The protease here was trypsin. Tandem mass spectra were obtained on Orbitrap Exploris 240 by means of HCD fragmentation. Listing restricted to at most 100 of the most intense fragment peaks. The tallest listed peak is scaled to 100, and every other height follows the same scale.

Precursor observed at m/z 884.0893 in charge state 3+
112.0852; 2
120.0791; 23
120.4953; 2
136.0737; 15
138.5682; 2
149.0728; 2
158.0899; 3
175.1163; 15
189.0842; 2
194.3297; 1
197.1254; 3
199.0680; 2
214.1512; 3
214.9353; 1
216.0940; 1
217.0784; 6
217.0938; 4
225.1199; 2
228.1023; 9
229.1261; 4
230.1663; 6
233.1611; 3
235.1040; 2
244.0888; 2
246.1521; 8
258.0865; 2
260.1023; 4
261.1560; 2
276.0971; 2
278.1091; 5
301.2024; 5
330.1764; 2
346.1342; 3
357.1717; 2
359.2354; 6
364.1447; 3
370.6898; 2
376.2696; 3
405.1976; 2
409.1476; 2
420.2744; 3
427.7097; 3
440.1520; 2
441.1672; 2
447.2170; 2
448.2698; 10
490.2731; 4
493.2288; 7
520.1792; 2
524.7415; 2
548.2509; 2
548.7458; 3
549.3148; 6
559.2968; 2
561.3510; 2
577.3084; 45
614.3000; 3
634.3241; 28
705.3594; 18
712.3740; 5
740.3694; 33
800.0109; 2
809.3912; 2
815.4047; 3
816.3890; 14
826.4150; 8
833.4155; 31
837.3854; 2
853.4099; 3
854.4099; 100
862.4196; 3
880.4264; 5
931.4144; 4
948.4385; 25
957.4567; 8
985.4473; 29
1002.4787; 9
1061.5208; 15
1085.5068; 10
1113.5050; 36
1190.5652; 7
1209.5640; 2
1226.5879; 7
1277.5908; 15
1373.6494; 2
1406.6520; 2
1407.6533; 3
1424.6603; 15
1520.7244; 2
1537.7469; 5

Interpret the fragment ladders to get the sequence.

Converting the precursor at m/z 884.0893 (3+) to neutral mass gives 2649.246 Da.

y ions, from the C-terminus, starting at water plus a proton (19.018):
y1 175.1163: +156.0985 = R
y2 246.1521: +71.0358 = A
y3 359.2354: +113.0833 = L/I
y4 490.2731: +131.0377 = M
y6 634.3241: +144.0510 = possibly G + S (order not shown)
y7 705.3594: +71.0353 = A
y8 833.4155: +128.0561 = Q
y9 948.4385: +115.0230 = D
y10 1061.5208: +113.0823 = L/I
y11 1190.5652: +129.0444 = E
y12 1277.5908: +87.0256 = S
y13 1424.6603: +147.0695 = F
y14 1537.7469: +113.0866 = L/I
MH+ - last y ion: 1112.51 = an unread stretch

b fragments, read from the N-terminus, starting with one proton (1.007):
b1 301.2024: +300.1951 = A with the terminal +229.16
b2 448.2698: +147.0674 = F
b3 577.3084: +129.0386 = E
b4 740.3694: +163.0610 = Y
b5 854.4099: +114.0405 = N
b6 985.4473: +131.0374 = M
b7 1113.5050: +128.0577 = Q
b8 1226.5879: +113.0829 = L/I
b9 1373.6494: +147.0615 = F

What the steps support is [TMT6plex]-AFEYNMQLFSELDQA[144.0510 Da]MLAR; they leave the rest open. Leu and Ile weigh the same, so both are written L.

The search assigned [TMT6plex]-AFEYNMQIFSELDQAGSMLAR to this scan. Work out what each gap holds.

144.0510: GS, 144.053 by calculation
Calculated mass 2649.277 Da; observed 2649.246 Da.

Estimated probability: 90%
Alternative assignments: [TMT6plex]-AFEYNMQIFSELDQASGMLAR (prob. 10%)
Peak identities, assuming the first:
112.09,Imm-R-NH3
120.08,Imm-F
136.07,Imm-Y
158.09,y1-NH3
175.12,y1
189.08,SE-CO internal
199.07,SE-H2O internal
216.09,AGS internal
217.08,SE internal
217.09,FS-H2O internal
229.13,y2-NH3
230.17,cleaved tag
233.16,IF-CO internal
235.10,FS internal
244.09,DQ internal
246.15,y2
258.09,GSM-H2O internal
260.10,MQ internal
261.16,IF internal
276.10,GSM internal
278.11,YN internal
301.20,b1
346.13,FSE-H2O internal
357.17,LDQ internal
359.24,y3
364.14,FSE internal
409.15,YNM internal
420.27,a2
448.27,b2
490.27,y4
549.31,a3
559.30,b3-H2O
577.31,b3
634.32,y6
705.36,y7
712.37,a4
740.37,b4
815.40,y8-H2O
816.39,y8-NH3
826.42,a5
833.42,y8
837.39,b5-NH3
854.41,b5
931.41,y9-NH3
948.44,y9
957.46,a6
985.45,b6
1061.52,y10
1085.51,a7
1113.51,b7
1190.57,y11
1209.56,b8-NH3
1226.59,b8
1277.59,y12
1373.65,b9
1406.65,y13-H2O
1407.65,y13-H2O isotope
1424.66,y13
1520.72,y14-NH3
1537.75,y14